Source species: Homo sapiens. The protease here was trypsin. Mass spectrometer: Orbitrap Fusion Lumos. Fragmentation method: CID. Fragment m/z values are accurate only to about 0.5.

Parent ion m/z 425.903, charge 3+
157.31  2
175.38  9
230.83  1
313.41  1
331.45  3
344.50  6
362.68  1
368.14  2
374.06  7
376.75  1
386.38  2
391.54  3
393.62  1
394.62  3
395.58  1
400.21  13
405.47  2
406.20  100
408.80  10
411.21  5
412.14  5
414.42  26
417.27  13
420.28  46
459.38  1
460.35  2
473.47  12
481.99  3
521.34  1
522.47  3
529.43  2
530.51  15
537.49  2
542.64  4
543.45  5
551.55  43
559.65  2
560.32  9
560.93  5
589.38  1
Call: (tmt)-TRAEEERR
Chance of being right: 98%
Also possible: nothing close
Modifications: a TMT 6/10/11-plex tag on the N-terminus
Molecular formula: C48[13C]4H91N18[15N]O18
Theoretical neutral mass: 1274.6894 Da
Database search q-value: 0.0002
Protein: Transcription elongation regulator 1 (TCERG1, O14776)
Neutral mass: 1274.687 Da
Order not shown by the fragments: T1-E4, E6-R7
Ions assigned:
420.28,prec-H2O³⁺
551.55,b7²⁺
530.51,a3
473.47,y7²⁺ or b6²⁺
408.80,b5²⁺
175.38,y1
344.50,b4²⁺
542.64,b7-H2O²⁺